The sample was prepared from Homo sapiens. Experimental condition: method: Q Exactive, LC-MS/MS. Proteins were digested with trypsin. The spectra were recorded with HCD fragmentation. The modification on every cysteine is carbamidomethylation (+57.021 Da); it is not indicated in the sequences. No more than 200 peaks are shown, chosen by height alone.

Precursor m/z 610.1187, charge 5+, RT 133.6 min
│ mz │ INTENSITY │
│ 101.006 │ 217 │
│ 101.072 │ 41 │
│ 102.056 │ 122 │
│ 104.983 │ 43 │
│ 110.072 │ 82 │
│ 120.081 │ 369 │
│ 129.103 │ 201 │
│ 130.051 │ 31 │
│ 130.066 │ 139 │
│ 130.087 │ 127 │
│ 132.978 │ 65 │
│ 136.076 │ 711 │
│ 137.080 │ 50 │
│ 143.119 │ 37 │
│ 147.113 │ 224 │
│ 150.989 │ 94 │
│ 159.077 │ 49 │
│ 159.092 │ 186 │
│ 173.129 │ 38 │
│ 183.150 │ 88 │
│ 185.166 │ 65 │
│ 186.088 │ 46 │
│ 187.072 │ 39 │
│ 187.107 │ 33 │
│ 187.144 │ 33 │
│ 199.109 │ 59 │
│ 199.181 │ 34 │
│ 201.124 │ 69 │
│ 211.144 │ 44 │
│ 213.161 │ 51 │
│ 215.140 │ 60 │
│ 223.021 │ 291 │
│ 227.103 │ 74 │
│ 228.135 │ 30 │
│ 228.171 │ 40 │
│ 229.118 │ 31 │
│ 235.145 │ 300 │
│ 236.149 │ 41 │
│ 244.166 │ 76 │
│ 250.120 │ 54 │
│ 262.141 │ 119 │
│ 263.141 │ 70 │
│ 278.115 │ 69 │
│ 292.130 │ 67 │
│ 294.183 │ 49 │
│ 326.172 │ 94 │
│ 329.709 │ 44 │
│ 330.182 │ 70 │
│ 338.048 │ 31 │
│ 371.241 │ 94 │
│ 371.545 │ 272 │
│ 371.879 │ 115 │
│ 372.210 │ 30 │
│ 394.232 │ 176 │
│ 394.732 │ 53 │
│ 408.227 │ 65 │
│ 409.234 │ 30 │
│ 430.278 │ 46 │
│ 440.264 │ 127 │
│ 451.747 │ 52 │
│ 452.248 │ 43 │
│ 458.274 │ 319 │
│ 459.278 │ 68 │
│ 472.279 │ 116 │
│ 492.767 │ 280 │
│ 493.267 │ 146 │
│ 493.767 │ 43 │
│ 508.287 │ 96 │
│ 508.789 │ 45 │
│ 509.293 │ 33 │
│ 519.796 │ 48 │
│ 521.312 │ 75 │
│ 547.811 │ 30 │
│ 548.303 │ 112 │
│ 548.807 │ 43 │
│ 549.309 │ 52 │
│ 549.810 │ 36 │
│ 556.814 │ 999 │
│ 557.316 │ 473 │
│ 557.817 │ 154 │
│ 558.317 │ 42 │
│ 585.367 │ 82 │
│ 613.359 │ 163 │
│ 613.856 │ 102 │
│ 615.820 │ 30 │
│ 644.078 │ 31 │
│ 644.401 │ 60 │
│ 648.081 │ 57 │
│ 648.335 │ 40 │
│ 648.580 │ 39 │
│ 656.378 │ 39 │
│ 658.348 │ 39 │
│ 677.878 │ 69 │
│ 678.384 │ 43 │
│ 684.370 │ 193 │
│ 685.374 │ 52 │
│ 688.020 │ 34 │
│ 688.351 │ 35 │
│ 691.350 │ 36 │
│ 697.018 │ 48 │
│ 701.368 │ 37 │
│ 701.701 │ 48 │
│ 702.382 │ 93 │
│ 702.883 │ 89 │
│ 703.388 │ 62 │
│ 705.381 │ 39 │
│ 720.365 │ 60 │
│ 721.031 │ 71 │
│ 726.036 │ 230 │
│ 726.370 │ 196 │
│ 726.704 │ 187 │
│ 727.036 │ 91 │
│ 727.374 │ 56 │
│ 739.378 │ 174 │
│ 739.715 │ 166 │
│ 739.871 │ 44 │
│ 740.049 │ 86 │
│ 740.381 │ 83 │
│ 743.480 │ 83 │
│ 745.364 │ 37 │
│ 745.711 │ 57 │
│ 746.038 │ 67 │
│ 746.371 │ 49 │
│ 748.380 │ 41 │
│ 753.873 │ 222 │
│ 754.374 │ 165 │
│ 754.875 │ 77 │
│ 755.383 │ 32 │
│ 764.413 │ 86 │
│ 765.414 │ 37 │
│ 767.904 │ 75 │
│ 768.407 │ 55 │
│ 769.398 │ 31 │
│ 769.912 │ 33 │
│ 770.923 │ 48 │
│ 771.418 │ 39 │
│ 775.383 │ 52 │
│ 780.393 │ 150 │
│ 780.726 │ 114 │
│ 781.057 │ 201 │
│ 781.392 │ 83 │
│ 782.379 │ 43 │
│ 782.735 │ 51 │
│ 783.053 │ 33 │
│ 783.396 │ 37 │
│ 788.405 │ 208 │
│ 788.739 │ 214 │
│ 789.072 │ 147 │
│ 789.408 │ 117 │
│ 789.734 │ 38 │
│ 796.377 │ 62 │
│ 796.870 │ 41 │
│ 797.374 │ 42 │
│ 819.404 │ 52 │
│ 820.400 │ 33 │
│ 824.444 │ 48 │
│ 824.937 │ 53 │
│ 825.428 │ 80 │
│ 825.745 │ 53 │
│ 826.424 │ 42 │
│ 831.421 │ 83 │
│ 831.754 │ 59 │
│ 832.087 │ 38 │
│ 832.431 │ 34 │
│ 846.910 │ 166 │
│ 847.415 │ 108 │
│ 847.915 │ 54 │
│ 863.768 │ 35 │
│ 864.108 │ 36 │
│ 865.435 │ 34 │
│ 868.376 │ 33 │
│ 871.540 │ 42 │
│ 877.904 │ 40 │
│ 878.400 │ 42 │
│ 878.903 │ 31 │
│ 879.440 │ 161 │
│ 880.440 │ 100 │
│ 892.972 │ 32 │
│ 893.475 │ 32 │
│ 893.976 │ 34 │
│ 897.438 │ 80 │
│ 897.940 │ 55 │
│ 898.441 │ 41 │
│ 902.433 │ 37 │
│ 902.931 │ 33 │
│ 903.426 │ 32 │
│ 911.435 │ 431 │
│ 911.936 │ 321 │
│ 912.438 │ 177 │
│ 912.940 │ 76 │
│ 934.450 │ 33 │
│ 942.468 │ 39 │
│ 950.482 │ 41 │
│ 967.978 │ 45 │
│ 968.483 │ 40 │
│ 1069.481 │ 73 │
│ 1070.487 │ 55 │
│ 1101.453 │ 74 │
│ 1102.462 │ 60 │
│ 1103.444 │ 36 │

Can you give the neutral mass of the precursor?
In daltons, 3045.557, from (m/z − 1.00728) × 5.

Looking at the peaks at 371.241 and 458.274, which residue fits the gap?
The gap comes to 87.033. The residue that fits is serine (S), residue mass 87.032.

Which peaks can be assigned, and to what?
| m/z | ion |
|---|---|
| 147.11 | y1 +K |
| 329.71 | y5^2+ |
| 394.23 | y6^2+ +E |
| 451.75 | y7^2+ +D |
| 508.29 | y8^2+ +L |
| 556.81 | y9^2+ +P |
| 371.55 | y9^3+ |
| 613.36 | y10^2+ +L |
| 677.88 | y11^2+ +E |
| 770.92 | y12^2+ +W |
| 658.35 | y15^3+ +RFE |
| 701.37 | y16^3+ +E |
| 739.38 | y17^3+ +N |
| 788.41 | y18^3+ +F |
| 831.42 | y19^3+ +E |
| 863.77 | y20^3+ +P |
| 371.24 | b3 +RTL |
| 458.27 | b4 +S |
| 684.37 | b6 +PE |
| 615.82 | b10^2+ |
| 753.87 | b12^2+ +FE |
| 846.91 | b13^2+ +W |
| 911.44 | b14^2+ +E |
| 967.98 | b15^2+ +L |
| 129.10 | y1-18 |
| 130.09 | y1-17 |
| 547.81 | y9-18^2+ |
| 548.30 | y9-17^2+ |
| 440.26 | b4-18 |
| 745.36 | b12-17^2+ |
| 902.43 | b14-18^2+ |
| 430.28 | a4 |
| 656.38 | a6 |
| 173.13 | int. LS-28 |
| 183.15 | int. LP-28 |
| 187.14 | int. TL-28 |
| 199.11 | int. PE-28 |
| 201.12 | int. LS |
| 211.14 | int. LP |
| 215.14 | int. TL |
| 227.10 | int. PE |
| 229.12 | int. LD |
| 326.17 | int. PLD |
| 101.07 | immonium Q |
| 102.06 | immonium E |
| 120.08 | immonium F |
| 159.09 | immonium W |
| 371.88 | y9^3+ 13C |
| 394.73 | y6^2+ 13C |
| 452.25 | y7^2+ 13C |
| 459.28 | b4 13C |
| 508.79 | y8^2+ 13C |
| 509.29 | y8^2+ 13C2 |
| 548.81 | y9-17^2+ 13C |
| 549.31 | y9-17^2+ 13C2 |
| 549.81 | y9-17^2+ 13C3 |
| 557.32 | y9^2+ 13C |
| 557.82 | y9^2+ 13C2 |
| 558.32 | y9^2+ 13C3 |
| 613.86 | y10^2+ 13C |
| 678.38 | y11^2+ 13C |
| 685.37 | b6 13C |
| 701.70 | y16^3+ 13C |
| 739.72 | y17^3+ 13C |
| 740.05 | y17^3+ 13C2 |
| 740.38 | y17^3+ 13C3 |
| 754.37 | b12^2+ 13C |
| 754.88 | b12^2+ 13C2 |
| 755.38 | b12^2+ 13C3 |
| 771.42 | y12^2+ 13C |
| 788.74 | y18^3+ 13C |
| 789.07 | y18^3+ 13C2 |
| 789.41 | y18^3+ 13C3 |
| 831.75 | y19^3+ 13C |
| 832.09 | y19^3+ 13C2 |
| 847.42 | b13^2+ 13C |
| 847.92 | b13^2+ 13C2 |
| 864.11 | y20^3+ 13C |
| 902.93 | b14-18^2+ 13C |
| 903.43 | b14-18^2+ 13C2 |
| 911.94 | b14^2+ 13C |
| 912.44 | b14^2+ 13C2 |
| 912.94 | b14^2+ 13C3 |
| 968.48 | b15^2+ 13C |

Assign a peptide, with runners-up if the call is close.
RTLSPEFNERFEWELPLDEAQRRK (confidence 0.99)

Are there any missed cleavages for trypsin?
The count is 4, after R1, R10, R22 and R23.

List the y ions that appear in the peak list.
y1, y5, y6, y7, y8, y9, y10, y11, y12, y15, y16, y17, y18, y19 and y20.

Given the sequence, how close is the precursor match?
The computed m/z is 610.1157; the error is therefore +4.9 ppm.

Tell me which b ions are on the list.
b3, b4, b6, b10, b12, b13, b14 and b15.